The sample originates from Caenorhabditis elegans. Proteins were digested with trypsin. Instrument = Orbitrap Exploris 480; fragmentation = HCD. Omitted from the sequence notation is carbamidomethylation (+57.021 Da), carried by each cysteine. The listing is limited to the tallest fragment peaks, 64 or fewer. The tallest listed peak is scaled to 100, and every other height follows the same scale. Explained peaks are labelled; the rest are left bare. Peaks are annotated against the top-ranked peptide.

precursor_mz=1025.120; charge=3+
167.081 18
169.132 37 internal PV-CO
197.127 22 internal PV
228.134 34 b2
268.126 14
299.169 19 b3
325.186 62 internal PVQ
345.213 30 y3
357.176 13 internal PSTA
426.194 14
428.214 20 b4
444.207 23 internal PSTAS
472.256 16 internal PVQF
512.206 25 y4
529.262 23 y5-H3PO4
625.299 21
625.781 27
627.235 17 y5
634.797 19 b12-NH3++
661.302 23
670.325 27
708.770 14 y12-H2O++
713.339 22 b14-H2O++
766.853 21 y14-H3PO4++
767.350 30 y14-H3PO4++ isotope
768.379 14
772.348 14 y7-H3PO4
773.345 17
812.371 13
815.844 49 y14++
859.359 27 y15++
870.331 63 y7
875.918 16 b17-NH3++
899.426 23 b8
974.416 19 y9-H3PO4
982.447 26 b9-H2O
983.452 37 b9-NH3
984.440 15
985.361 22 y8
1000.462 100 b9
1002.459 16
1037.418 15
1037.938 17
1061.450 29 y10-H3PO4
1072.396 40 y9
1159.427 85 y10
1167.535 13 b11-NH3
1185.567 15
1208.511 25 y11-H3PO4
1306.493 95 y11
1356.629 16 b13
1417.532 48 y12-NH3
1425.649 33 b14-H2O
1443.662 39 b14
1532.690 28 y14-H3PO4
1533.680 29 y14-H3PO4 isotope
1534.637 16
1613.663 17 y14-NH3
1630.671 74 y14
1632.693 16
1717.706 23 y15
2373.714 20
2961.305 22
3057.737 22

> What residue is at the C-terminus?
Lysine (K).

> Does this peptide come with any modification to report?
Yes. What should be reported: phosphorylation on S25.

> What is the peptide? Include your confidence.
LNAEKNDNTPSTASPVQFSSDGWDS[+79.9663]PTK, 98%

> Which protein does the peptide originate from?
Guanyl-specific ribonuclease pgl-3 (pgl-3, G5EBV6), residues 521 to 548.

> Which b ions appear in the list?
b2, b3, b4, b8, b9, b13 and b14.

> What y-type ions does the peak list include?
y3, y4, y5, y7, y8, y9, y10, y11, y14 and y15.

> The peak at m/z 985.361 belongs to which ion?
That peak, m/z 985.361, is y8: the last 8 residues (DGWDSPTK), charge 1+.